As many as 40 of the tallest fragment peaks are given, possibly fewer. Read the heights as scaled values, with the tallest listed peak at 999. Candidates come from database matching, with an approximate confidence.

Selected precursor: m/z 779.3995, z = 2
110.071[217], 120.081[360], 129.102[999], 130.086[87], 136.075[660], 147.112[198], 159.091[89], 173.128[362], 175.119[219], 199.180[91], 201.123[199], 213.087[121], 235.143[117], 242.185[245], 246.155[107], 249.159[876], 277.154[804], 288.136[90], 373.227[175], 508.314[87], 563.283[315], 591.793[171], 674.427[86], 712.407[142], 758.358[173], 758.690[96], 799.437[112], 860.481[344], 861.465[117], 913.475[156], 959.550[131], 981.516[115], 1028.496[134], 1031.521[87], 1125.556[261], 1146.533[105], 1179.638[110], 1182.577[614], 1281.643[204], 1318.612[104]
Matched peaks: 147.112 (y1+), 508.314 (y4+), 712.407 (y6+), 799.437 (y7+), 913.475 (y8+), 1028.496 (y9+), 1125.556 (y10+), 563.283 (y10++), 1182.577 (y11+), 591.793 (y11++), 1281.643 (y12+), 277.154 (b2+), 129.102 (y1-H2O+), 130.086 (y1-NH3+), 242.185 (y2-H2O+), 249.159 (a2+), 213.087 (internal PD), 120.081 (immonium F), 136.075 (immonium Y)
Putative peptide: LYVGPDNSGFTFLK
Probability: 0.99
Runners-up: -
Molecular formula: C74H108N16O21
Monoisotopic mass: 1556.7875 Da
Precursor error: -2.0 ppm
Share of listed intensity explained: 68%
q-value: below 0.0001
Protein's organism: Nasonia vitripennis
Observed mass: 1556.784 Da

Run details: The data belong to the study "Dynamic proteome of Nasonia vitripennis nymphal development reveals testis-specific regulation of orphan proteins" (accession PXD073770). Species of origin: Nasonia vitripennis. The digestion used trypsin. Run on Q Exactive HF.